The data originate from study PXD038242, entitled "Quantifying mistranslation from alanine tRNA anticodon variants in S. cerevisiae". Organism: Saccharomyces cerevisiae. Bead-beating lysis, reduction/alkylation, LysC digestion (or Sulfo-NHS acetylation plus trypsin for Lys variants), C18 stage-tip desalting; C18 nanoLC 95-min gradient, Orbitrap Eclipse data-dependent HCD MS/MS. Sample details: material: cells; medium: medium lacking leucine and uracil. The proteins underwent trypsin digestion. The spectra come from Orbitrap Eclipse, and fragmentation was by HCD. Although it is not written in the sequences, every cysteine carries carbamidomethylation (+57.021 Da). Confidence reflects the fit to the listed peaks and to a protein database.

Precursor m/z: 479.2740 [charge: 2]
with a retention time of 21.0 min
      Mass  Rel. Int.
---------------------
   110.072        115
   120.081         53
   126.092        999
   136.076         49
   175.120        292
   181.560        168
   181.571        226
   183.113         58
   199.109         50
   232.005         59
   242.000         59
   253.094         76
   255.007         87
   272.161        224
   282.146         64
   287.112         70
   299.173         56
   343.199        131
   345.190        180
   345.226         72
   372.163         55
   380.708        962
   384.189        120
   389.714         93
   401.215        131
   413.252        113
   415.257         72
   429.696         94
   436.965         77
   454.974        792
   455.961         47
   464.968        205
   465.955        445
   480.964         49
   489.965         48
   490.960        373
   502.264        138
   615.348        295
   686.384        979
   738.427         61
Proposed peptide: TK(ac)ALTPER (prob. 95%)
PTMs: acetylation on K2
Chemical formula: C41H72N12O14
Theoretical neutral mass: 956.5291 Da
Precursor mass error: +4.5 ppm
Share of listed intensity explained: 41%
Cleavages seen: 5 of 7
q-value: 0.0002
Order taken from the database: T1-K2, P6-E7
Fragment matches: 126.09: immonium K(ac)-NH3, 175.12: y1, 272.16: b2, 299.17: y5-H2O^2+, 343.20: b3, 384.19: y3-NH3, 401.22: y3, 502.26: y4, 615.35: y5, 686.38: y6